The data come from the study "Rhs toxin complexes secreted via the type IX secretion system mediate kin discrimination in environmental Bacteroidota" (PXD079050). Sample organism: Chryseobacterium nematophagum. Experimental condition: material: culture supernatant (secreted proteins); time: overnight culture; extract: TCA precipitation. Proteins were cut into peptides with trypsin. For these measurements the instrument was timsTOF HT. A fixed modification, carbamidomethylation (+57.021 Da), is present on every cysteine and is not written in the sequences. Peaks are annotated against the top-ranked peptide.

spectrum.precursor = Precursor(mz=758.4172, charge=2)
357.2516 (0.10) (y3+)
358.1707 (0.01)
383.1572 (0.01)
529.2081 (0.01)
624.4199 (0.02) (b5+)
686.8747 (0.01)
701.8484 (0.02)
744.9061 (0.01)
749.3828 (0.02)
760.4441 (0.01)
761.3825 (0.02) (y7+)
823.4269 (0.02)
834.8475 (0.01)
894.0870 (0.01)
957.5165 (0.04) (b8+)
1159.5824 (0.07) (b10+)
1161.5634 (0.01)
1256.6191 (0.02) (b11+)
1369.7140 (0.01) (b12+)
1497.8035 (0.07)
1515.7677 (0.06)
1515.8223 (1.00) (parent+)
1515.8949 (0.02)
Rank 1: RLIQLMSDSDPLK (prob. 0.99)
Matched intensity: 81% | Bond coverage: 6 of 12 | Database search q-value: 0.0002 | Protein: VOC family protein (D1632_12800, A0A3M7L7A8) | Measured neutral mass: 1514.820 Da | Stretches of unproven order: R1-L5, S7-D8, S9-D10